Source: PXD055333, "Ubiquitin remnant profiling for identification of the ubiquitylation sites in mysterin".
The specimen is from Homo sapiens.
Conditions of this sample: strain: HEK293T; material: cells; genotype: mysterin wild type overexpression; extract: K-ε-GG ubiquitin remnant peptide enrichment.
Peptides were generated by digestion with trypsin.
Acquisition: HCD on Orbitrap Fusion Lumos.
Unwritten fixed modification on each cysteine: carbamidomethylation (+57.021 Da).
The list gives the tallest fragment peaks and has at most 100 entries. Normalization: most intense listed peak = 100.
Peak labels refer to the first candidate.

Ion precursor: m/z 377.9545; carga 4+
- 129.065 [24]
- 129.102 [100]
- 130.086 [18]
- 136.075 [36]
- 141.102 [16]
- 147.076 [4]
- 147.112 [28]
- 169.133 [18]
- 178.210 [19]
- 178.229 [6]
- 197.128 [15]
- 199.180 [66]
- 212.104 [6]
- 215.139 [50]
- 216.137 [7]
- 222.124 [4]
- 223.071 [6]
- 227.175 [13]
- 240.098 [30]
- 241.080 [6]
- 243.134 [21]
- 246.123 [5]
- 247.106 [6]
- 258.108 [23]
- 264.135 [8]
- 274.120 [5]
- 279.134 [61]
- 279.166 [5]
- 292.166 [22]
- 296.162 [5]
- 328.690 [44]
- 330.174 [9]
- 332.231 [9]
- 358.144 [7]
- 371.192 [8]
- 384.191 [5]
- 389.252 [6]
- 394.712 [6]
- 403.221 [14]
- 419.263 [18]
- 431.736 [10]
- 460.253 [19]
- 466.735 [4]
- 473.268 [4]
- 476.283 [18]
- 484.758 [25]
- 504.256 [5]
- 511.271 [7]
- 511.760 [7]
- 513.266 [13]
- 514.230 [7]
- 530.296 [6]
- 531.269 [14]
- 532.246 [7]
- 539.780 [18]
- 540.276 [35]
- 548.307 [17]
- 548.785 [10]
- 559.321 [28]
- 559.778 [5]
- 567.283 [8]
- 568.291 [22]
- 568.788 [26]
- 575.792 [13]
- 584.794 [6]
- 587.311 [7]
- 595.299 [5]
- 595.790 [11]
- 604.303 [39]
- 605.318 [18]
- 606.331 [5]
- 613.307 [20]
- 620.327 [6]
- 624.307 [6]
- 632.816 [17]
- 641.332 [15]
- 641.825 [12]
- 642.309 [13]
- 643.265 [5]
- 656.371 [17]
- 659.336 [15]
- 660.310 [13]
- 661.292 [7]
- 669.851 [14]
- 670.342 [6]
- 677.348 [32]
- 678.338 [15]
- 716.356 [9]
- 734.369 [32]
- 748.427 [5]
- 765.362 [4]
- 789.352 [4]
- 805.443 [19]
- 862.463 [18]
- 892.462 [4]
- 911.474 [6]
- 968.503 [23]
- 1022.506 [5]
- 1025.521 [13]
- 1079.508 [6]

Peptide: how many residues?
It has 11 residues.

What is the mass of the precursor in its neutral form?
Neutral mass: 1507.789 Da; formula: (m/z − 1.00728) × 4.

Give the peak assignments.
147.112 y_1 +K; 389.252 y_2 +K(gg); 476.283 y_3 +S; 605.318 y_4 +E; 734.369 y_5 +E; 862.463 y_6 +K; 431.736 y_6++; 1025.521 y_7 +Y; 513.266 y_7++; 641.825 y_9++ +EQ; 227.175 b_2 +LL; 129.102 y_1-H2O; 130.086 y_1-NH3; 587.311 y_4-H2O; 716.356 y_5-H2O; 504.256 y_7-H2O++; 568.291 y_8-H2O++; 568.788 y_8-NH3++; 632.816 y_9-H2O++; 199.180 a_2; 371.192 internal LEQ; 136.075 immonium Y

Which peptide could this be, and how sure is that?
LLEQYKEESK(gg)K
Confidence: confident, 99%